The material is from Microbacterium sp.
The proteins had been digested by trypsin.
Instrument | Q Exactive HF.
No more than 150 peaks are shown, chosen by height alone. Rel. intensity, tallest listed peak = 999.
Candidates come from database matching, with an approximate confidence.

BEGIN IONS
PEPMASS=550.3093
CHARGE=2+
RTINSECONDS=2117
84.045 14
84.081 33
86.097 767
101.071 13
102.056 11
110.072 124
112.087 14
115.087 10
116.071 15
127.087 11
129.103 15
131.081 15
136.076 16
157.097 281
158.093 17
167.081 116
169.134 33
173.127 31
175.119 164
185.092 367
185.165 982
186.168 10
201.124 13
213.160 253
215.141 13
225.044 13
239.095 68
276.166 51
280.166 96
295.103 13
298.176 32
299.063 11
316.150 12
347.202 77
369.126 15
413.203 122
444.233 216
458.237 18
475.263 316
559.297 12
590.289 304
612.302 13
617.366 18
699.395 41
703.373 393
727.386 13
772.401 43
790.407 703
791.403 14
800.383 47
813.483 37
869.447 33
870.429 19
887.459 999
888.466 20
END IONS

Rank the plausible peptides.
VIPSLDQATR
Reliability: firm, 99%

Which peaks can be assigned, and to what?
84.045 = imm(Q-NH3); 86.097 = imm(L/I); 101.071 = imm(Q); 112.087 = imm(R-NH3); 157.097 = PS-CO internal; 158.093 = y1-NH3; 167.081 = PS-H2O internal; 173.127 = SL-CO internal; 175.119 = y1; 185.092 = PS internal; 185.165 = a2; 186.168 = a2 isotope; 201.124 = SL internal; 213.160 = b2; 276.166 = y2; 280.166 = IPS-H2O internal; 298.176 = IPS internal; 316.150 = SLD internal; 347.202 = y3; 413.203 = PSLD internal; 444.233 = y8^2; 458.237 = y4-NH3; 475.263 = y4; 590.289 = y5; 612.302 = PSLDQA internal; 703.373 = y6; 772.401 = y7-H2O; 790.407 = y7; 869.447 = y8-H2O; 870.429 = y8-NH3; 887.459 = y8; 888.466 = y8 isotope

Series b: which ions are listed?
b2.

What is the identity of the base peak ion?
Identity of m/z 887.459: y8 - the last 8 residues (PSLDQATR), charge 1+.

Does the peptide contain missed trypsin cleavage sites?
None present.

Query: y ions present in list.
y1, y2, y3, y4, y5, y6, y7 and y8.